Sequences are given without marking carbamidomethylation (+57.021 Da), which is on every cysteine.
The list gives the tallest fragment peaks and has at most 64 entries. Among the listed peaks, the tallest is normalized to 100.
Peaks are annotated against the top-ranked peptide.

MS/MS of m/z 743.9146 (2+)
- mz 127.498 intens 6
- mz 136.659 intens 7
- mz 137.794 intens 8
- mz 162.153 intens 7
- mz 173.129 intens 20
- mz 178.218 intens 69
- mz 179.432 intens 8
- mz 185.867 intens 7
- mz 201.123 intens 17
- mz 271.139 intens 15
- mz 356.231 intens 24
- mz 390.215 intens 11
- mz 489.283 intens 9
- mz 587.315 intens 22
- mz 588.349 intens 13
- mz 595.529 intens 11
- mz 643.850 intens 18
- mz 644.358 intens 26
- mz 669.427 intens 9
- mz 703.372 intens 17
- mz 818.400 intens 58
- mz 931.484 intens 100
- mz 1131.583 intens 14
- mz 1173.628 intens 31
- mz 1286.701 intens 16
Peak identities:
- 173.129: a2
- 201.123: b2
- 356.231: internal LK(+114.04)
- 390.215: y3
- 489.283: y4
- 587.315: y9++
- 588.349: y5
- 643.850: y10++
- 669.427: b5
- 703.372: y6
- 818.400: y7
- 931.484: y8
- 1173.628: y9
- 1286.701: y10
Proposed peptide: SILK(+114.04)IDDVVNTR [high, 99%]
Mods: a diglycine remnant of ubiquitin on K4
Elemental formula: C63H111N19O22
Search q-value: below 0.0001
From protein: T-complex protein 1 subunit delta (CCT4, P50991)
Species: Homo sapiens
Observed mass: 1485.815 Da

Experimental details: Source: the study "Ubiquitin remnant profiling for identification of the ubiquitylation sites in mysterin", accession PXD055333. The sample was taken from Homo sapiens. Sample conditions: strain: HEK293T; material: cells; extract: K-ε-GG ubiquitin remnant peptide enrichment. The protease used was trypsin. The fragmentation method was HCD, and the measurements were made on Orbitrap Fusion Lumos.